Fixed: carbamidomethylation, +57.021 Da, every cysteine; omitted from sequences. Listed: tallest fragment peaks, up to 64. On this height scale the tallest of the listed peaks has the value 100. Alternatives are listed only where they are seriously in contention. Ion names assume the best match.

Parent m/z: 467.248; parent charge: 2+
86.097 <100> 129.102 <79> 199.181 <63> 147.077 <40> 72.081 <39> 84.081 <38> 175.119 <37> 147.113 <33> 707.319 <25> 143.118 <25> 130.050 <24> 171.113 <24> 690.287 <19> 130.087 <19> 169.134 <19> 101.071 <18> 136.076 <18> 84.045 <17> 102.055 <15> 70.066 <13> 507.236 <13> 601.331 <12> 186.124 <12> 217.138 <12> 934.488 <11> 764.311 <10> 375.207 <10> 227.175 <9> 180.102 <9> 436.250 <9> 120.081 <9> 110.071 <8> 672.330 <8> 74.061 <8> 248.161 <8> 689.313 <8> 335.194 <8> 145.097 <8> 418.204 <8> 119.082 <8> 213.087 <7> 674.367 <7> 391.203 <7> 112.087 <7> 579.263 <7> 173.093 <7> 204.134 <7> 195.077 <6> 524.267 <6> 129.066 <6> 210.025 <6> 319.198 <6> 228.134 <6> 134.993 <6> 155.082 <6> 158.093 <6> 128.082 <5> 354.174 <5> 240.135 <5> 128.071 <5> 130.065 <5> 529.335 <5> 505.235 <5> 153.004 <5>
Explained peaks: y1 +K at 147.113; y2 +T at 248.161; y3 +S at 335.194; y5 +DE at 579.263; y6 +Q at 707.319; b2 +LI at 227.175; y1-H2O at 129.102; y1-NH3 at 130.087; y6-H2O at 689.313; a2 at 199.181; immonium T at 74.061; immonium E-H2O at 84.045; immonium K-NH3 at 84.081; immonium L/I at 86.097; immonium Q at 101.071; immonium E at 102.055
Best candidate: LIQDESTK 0.99
Calculated monoisotopic mass: 932.4815 Da
Matched intensity: 46%
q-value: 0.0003
Source protein: Uncharacterized protein YMR178W (YMR178W, Q03219)
Residues: 206-213
Measured neutral mass: 932.481 Da

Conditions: The study covers Chlamydomonas reinhardtii and Saccharomyces cerevisiae. Experimental condition: material: cell lysate; medium: full medium with 2% glucose; extract: GFP-Trap co-immunoprecipitation, on-bead tryptic digest. Peptides were generated by digestion with trypsin. MS instrument: Q Exactive HF. Processing: isotope clusters collapsed and converted to charge 1; other peaks left as measured.